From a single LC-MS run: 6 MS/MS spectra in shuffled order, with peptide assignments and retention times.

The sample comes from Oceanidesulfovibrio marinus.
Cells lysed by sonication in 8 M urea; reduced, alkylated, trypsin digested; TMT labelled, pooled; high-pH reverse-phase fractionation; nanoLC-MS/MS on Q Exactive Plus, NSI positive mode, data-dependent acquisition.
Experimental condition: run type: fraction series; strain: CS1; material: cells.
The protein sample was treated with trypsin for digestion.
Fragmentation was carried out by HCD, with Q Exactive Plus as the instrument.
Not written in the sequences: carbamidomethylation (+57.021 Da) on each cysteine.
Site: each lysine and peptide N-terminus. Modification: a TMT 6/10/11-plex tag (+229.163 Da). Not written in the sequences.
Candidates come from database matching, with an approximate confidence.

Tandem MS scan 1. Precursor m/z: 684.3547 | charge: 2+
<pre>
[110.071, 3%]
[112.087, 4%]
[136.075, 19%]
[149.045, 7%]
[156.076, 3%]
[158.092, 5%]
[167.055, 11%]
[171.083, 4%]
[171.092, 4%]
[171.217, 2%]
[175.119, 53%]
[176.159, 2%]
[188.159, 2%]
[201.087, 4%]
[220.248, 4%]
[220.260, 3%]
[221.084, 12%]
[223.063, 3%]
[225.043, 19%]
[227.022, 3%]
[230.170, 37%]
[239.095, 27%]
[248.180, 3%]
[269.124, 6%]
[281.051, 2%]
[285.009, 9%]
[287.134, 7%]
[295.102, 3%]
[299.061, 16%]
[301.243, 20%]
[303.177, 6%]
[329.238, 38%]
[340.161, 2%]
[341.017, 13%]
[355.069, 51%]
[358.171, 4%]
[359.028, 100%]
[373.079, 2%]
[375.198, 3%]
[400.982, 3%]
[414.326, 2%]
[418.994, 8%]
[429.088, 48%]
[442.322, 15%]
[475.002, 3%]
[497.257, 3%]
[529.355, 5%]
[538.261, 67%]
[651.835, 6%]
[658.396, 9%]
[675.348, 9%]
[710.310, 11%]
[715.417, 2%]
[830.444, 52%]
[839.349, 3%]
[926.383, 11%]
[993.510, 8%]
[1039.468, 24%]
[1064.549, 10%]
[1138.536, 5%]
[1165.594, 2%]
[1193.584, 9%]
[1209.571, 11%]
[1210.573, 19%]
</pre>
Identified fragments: 175.119 y1 +R | 375.198 y3 +AE | 538.261 y4 +Y | 710.310 y6 +GD | 839.349 y7 +E | 926.383 y8 +S | 1039.468 y9 +L | 329.238 b1 +V | 442.322 b2 +L | 529.355 b3 +S | 658.396 b4 +E | 715.417 b5 +G | 830.444 b6 +D | 993.510 b7 +Y | 1064.549 b8 +A | 1193.584 b9 +E | 158.092 y1-17 | 287.134 y2-17 | 358.171 y3-17 | 301.243 a1 | 414.326 a2 | 1165.594 a9 | 675.348 p-18^2 | 201.087 AE internal | 112.087 imm R-17 | 136.075 imm Y | 230.170 intact tag
Call: VLSEGDYAER
Estimated confidence: near certain, 99%
Recorded at 23.2 min

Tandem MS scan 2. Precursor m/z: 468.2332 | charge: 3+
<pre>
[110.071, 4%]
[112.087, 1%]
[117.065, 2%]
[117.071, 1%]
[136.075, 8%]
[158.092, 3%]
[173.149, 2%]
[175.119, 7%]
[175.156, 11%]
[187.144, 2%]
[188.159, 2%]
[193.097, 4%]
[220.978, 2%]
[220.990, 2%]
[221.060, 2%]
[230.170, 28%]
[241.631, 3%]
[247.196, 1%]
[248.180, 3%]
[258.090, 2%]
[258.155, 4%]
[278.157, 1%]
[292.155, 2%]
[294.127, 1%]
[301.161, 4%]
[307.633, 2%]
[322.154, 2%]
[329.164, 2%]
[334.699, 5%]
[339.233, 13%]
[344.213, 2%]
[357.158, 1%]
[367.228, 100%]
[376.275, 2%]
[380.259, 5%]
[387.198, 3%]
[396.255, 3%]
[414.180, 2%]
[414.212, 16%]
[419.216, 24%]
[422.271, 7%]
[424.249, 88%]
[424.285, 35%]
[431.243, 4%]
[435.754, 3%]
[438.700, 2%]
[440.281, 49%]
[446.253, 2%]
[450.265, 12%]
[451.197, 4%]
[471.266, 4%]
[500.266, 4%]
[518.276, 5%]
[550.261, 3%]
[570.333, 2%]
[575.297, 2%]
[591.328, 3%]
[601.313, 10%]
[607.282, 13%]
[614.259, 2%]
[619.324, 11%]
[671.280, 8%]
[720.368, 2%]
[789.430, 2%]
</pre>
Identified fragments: 175.119 y1 +R | 322.154 y2 +M[Oxidation] | 451.197 y3 +E | 614.259 y4 +Y | 307.633 y4^2 | 671.280 y5 +G | 344.213 b1 +N | 431.243 b2 +S | 518.276 b3 +S | 619.324 b4 +T | 789.430 b6 +LG | 158.092 y1-17 | 258.155 y2-64 | 387.198 y3-64 | 550.261 y4-64 | 607.282 y5-64 | 720.368 y6-64 | 500.266 b3-18 | 601.313 b4-18 | 591.328 a4 | 112.087 imm R-17 | 136.075 imm Y | 230.170 intact tag
Call: NSSTLGYEM[Oxidation]R
Estimated confidence: near certain, 99%
Recorded at 14.6 min

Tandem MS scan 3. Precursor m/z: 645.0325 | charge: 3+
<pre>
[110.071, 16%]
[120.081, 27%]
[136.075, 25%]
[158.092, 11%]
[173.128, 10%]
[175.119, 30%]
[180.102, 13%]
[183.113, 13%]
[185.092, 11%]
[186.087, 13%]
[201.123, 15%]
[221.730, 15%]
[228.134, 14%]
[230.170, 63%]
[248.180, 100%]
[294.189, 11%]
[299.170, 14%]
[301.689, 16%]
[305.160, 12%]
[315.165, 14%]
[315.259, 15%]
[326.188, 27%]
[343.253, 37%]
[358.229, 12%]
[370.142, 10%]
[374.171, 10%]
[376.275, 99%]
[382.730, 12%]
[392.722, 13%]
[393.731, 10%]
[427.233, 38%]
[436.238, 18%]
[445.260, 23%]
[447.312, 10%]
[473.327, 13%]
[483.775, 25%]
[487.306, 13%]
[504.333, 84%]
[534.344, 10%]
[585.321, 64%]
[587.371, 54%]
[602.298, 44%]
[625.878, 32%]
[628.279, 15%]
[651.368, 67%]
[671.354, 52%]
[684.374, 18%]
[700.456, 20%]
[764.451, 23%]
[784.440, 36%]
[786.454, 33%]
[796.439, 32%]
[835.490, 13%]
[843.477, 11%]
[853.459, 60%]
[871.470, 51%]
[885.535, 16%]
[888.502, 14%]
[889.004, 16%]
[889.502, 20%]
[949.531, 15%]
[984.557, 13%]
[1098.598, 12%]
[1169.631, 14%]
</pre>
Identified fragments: 376.275 y1 +K | 504.333 y2 +Q | 651.368 y3 +M[Oxidation] | 326.188 y3^2 | 764.451 y4 +L | 382.730 y4^2 | 835.490 y5 +A | 949.531 y6 +N | 358.229 b1 +Q | 445.260 b2 +S | 671.354 b4 +PE | 784.440 b5 +L | 871.470 b6 +S | 984.557 b7 +I | 1098.598 b8 +N | 1169.631 b9 +A | 487.306 y2-17 | 587.371 y3-64 | 294.189 y3-64^2 | 700.456 y4-64 | 885.535 y6-64 | 853.459 b6-18 | 843.477 a6 | 299.170 INA internal | 315.165 SIN internal | 230.170 intact tag
Call: QSPELSINALM[Oxidation]QK
Estimated confidence: near certain, 99%
Recorded at 39.4 min

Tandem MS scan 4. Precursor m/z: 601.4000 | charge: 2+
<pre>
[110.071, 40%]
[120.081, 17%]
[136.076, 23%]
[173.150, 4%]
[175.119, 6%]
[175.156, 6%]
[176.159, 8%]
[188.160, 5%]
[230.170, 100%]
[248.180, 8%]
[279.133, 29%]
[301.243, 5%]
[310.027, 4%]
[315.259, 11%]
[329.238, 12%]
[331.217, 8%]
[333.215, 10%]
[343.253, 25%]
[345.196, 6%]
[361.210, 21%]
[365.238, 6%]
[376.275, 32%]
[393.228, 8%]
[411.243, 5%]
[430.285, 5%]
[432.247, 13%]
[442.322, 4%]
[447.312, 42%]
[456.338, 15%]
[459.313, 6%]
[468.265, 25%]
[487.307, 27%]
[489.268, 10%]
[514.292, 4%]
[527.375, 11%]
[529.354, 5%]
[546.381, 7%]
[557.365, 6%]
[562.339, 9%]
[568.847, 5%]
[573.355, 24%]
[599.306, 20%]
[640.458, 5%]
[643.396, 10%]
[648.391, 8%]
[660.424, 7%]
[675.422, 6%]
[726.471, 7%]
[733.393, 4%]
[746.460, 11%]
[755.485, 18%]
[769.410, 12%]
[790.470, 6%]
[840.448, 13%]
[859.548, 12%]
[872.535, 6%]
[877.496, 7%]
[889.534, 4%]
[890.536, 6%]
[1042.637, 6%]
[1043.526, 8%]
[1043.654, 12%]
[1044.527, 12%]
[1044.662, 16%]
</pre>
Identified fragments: 376.275 y1 +K | 447.312 y2 +A | 562.339 y3 +D | 675.422 y4 +L | 746.460 y5 +A | 859.548 y6 +L | 343.253 b1 +I | 456.338 b2 +L | 527.375 b3 +A | 640.458 b4 +L | 755.485 b5 +D | 315.259 a1 | 230.170 intact tag
Call: ILALDAK
Estimated confidence: very likely, 90%
Another precursor seems to contribute: GVLGLGYLHNGLK, 3+, precursor 600.37. Ions: 546.381 y3 | 660.424 y4 | 726.471 b6 | 889.534 b7
Recorded at 43.1 min

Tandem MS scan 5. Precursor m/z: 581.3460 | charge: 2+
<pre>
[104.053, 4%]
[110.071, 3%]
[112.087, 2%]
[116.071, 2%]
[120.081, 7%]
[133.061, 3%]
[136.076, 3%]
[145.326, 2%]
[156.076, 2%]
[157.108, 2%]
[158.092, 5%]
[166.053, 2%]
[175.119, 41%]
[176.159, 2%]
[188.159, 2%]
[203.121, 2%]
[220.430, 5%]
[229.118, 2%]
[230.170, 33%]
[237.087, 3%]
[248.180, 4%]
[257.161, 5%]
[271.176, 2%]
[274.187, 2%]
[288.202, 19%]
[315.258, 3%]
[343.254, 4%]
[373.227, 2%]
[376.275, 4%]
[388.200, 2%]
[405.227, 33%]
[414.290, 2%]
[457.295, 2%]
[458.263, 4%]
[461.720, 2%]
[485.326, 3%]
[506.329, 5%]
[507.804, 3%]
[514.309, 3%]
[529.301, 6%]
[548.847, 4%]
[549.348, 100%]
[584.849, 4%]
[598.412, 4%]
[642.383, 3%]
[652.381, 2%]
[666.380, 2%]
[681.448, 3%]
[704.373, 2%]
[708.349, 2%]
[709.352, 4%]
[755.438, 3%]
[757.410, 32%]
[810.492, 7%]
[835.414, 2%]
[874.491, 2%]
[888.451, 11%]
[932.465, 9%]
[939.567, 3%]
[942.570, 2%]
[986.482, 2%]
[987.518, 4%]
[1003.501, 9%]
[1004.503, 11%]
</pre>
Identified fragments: 175.119 y1 +R | 288.202 y2 +I | 343.254 b1 +L | 414.290 b2 +A | 485.326 b3 +A | 598.412 b4 +L | 874.491 b6 +M[Oxidation]E | 157.108 y1-18 | 158.092 y1-17 | 271.176 y2-17 | 755.438 y7-64 | 681.448 b5-64 | 810.492 b6-64 | 315.258 a1 | 549.348 p-64^2 | 104.053 imm M | 112.087 imm R-17 | 230.170 intact tag
Call: LAALM[Oxidation]EIR
Estimated confidence: near certain, 99%
Recorded at 38.2 min

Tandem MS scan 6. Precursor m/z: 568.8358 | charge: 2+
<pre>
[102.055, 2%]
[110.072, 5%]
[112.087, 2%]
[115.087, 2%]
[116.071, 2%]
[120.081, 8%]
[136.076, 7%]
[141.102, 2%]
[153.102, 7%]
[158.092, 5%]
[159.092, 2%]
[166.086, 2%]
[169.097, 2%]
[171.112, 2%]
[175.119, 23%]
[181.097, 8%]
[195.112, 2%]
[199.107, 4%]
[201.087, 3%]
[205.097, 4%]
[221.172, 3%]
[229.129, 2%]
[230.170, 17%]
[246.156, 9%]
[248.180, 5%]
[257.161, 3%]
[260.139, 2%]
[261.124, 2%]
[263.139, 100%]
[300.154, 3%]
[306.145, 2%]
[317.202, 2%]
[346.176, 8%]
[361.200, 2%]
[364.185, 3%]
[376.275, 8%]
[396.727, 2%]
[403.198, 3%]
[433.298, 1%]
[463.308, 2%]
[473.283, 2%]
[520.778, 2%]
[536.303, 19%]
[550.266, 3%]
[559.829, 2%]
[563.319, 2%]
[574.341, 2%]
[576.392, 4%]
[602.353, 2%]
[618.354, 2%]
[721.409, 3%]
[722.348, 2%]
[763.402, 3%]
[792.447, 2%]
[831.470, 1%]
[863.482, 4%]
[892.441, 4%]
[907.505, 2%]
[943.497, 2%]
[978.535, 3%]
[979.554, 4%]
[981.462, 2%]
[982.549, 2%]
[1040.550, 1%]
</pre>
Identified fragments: 175.119 y1 +R | 317.202 b1 +S | 574.341 b4 +AVS | 721.409 b5 +F | 792.447 b6 +A | 863.482 b7 +A | 158.092 y1-17 | 257.161 y2-17 | 559.829 p-18^2 | 112.087 imm R-17 | 120.081 imm F | 230.170 intact tag
Call: SAVSFAAVR
Estimated confidence: near certain, 99%
Recorded at 32.2 min